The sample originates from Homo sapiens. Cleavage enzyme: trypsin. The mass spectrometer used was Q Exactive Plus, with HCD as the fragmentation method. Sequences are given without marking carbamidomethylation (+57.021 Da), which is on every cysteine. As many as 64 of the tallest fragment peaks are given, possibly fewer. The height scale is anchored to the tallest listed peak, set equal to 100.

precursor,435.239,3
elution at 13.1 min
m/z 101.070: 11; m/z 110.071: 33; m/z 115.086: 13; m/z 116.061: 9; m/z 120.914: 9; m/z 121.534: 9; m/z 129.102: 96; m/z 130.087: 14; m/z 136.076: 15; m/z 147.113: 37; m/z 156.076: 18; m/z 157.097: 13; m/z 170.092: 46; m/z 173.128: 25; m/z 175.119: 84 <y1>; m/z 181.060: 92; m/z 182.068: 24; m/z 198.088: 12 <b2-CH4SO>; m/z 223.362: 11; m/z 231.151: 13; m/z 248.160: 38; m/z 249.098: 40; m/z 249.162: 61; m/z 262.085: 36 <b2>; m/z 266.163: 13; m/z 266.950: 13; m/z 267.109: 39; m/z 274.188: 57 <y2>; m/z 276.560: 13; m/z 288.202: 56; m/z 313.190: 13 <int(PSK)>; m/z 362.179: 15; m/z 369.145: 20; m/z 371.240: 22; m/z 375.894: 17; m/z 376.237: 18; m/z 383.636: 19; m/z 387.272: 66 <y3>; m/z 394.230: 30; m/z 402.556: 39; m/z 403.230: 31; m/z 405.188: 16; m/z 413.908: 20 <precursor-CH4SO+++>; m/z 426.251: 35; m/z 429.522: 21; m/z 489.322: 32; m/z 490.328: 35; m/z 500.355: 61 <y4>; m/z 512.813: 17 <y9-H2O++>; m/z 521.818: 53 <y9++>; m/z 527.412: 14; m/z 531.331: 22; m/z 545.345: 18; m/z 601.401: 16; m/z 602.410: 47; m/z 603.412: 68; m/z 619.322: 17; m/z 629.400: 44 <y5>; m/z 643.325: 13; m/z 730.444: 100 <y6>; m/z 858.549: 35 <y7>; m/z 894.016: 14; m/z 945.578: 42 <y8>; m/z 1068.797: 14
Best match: NM[Oxidation]PSKTELIVR
Match confidence: 99%
Formula: C55H98N16O18S | Theoretical neutral mass: 1302.6966 Da | Bond coverage: 9 of 10 | Organism: Homo sapiens | Order not fixed by the main ion series: N1-M2